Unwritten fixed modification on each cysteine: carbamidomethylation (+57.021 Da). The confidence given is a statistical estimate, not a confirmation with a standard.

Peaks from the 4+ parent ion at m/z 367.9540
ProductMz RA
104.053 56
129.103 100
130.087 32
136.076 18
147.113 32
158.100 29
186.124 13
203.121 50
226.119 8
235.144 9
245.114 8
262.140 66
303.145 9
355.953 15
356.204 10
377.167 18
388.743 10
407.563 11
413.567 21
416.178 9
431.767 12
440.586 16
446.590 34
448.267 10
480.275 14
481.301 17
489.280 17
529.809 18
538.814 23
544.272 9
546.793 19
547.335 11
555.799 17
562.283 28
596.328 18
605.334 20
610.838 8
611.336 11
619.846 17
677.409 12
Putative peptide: MVYRKTKGKDDK (confidence 99%)
Modifications: none
Chemical formula: C63H109N19O19S
Calculated monoisotopic mass: 1467.7868 Da
Explained intensity: 64%
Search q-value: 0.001
From protein: NF-kappa-B-activating protein (NKAP, Q8N5F7)
Location: 404-415
Organism: Homo sapiens
Order not shown by the fragments: Y3-K7, G8-K9
Ion assignments: y_1 at 147.113, y_2 at 262.140, y_3 at 377.167, y_5 at 562.283, y_10(2+) at 619.846, y_10(3+) at 413.567, y_11(3+) at 446.590, y_1-H2O at 129.103, y_1-NH3 at 130.087, y_2-NH3 at 245.114, y_5-H2O at 544.272, y_10-H2O(2+) at 610.838, y_10-NH3(2+) at 611.336, a_2 at 203.121, int. KG at 186.124, int. GKDD at 416.178, int. YRK at 448.267, int. VYRK at 547.335, Imm-M at 104.053, Imm-Y at 136.076

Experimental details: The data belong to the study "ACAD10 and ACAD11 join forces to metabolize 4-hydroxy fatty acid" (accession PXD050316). In terms of species, the sample is from Homo sapiens. Experimental condition: material: cell lysate affinity pull-down; extract: anti-HA pull-down. Protease: Glu-C. Spectra were acquired by HCD fragmentation; the instrument was Orbitrap Fusion Lumos.